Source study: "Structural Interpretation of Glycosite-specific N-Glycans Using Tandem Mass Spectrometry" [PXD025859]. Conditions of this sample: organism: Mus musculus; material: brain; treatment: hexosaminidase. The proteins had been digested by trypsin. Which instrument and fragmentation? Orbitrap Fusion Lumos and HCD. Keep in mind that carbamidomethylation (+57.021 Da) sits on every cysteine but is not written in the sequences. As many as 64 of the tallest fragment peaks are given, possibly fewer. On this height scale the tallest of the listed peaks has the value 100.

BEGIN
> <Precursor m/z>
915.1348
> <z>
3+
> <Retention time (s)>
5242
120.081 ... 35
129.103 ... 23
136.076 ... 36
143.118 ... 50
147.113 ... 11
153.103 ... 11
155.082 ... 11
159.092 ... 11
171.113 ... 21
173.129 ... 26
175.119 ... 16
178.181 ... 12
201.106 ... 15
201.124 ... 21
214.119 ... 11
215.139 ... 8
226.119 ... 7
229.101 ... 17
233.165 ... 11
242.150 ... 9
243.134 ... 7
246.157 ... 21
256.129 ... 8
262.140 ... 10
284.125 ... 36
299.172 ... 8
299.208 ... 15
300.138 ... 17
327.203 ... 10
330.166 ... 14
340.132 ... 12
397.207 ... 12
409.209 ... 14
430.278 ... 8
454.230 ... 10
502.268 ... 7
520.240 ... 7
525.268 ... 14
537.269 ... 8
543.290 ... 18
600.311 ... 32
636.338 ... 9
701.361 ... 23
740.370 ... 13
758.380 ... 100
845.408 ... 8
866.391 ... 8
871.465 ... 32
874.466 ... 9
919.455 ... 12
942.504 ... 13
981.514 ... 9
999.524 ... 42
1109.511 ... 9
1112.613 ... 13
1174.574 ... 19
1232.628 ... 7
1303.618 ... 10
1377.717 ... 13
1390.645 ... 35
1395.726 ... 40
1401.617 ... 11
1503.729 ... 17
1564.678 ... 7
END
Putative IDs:
1) SIELDGTFVGTEVPGELGALGTGPAEAR: 90%
Mods: none | Mass error: +4.1 ppm | Share of listed intensity explained: 55% | Backbone bonds with an ion: 13 of 27 | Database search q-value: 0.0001 | Order not fixed by the main ion series: S1-I2, L4-V13, P14-E16, P24-E26
Matched peaks: 758.380 (y8), 999.524 (y11), 1395.726 (y15), 284.125 (internal-PGE), 120.081 (immonium F), 600.311 (y6), 871.465 (y9), 173.129 (a2), 701.361 (y7), 201.124 (b2), 246.157 (y2), 543.290 (y5), 175.119 (y1), 330.166 (b3), 525.268 (internal-PGELGA), 1377.717 (y15-H2O), 942.504 (y10), 740.370 (y8-H2O), 1112.613 (y12), 397.207 (internal-PGEL), 155.082 (internal-PG), 454.230 (internal-PGELG), 981.514 (y11-H2O), 242.150 (internal-LGA), 845.408 (b8-H2O), 256.129 (internal-TGP), 215.139 (internal-IE-CO), 226.119 (internal-GPA), 243.134 (internal-IE)
Likely co-fragmented peptide: GLQPMAFNDGFYYEDKDDVQFDK, 3+, precursor 914.74. Ions: 147.113 (y1), 171.113 (b2), 262.140 (y2), 299.172 (b3), 409.209 (y3), 537.269 (y4), 636.338 (y5), 866.391 (y7), 1109.511 (y9), 1401.617 (y11), 1564.678 (y12)